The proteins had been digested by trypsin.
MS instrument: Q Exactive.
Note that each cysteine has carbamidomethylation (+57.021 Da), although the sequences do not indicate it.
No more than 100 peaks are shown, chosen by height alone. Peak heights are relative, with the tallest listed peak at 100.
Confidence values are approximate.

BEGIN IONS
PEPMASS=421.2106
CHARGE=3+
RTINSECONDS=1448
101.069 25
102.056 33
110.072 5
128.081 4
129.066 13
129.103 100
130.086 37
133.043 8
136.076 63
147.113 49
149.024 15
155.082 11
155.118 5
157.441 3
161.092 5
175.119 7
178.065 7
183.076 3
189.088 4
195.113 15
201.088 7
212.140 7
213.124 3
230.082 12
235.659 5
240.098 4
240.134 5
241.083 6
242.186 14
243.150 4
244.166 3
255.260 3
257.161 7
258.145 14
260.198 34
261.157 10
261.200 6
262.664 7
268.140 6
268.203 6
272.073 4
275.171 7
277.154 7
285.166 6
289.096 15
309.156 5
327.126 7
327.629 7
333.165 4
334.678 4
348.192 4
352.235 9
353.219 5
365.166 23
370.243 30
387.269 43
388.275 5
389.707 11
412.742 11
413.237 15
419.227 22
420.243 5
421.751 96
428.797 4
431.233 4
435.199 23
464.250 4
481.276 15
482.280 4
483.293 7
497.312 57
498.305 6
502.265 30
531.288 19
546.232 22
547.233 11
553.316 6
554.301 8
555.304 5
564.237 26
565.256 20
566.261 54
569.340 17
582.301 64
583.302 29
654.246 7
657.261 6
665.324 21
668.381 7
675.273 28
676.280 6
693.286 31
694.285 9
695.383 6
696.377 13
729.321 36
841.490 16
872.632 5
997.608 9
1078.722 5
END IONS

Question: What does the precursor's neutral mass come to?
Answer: 1260.610 Da, which is the difference m/z − 1.00728 multiplied by 3.

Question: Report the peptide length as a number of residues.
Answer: It has 10 residues.

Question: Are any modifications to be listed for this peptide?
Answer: Nope.

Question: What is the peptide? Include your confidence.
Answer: KLQQAEECQK (99%)

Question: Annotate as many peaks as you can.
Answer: 147.113: y1+; 275.171: y2+; 435.199: y3+; 564.237: y4+; 693.286: y5+; 242.186: b2+; 370.243: b3+; 498.305: b4+; 569.340: b5+; 129.103: y1-H2O+; 130.086: y1-NH3+; 257.161: y2-H2O+; 258.145: y2-NH3+; 546.232: y4-H2O+; 675.273: y5-H2O+; 352.235: b3-H2O+; 353.219: b3-NH3+; 481.276: b4-NH3+; 101.069: immonium Q; 102.056: immonium E; 133.043: immonium C(cam); 482.280: b4-NH3+ isotope; 547.233: y4-H2O+ isotope; 676.280: y5-H2O+ isotope; 694.285: y5+ isotope

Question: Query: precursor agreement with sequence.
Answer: Calculated m/z: 421.2117; error: -2.6 ppm.

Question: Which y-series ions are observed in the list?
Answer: y1, y2, y3, y4 and y5.

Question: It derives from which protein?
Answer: Pyruvate kinase (Pykl1, Q9VD23), residues 495 to 504 (shared; other genes: 1).

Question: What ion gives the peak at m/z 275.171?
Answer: The peak at m/z 275.171 comes from y2+, that is, the last 2 residues (QK), charge 1+.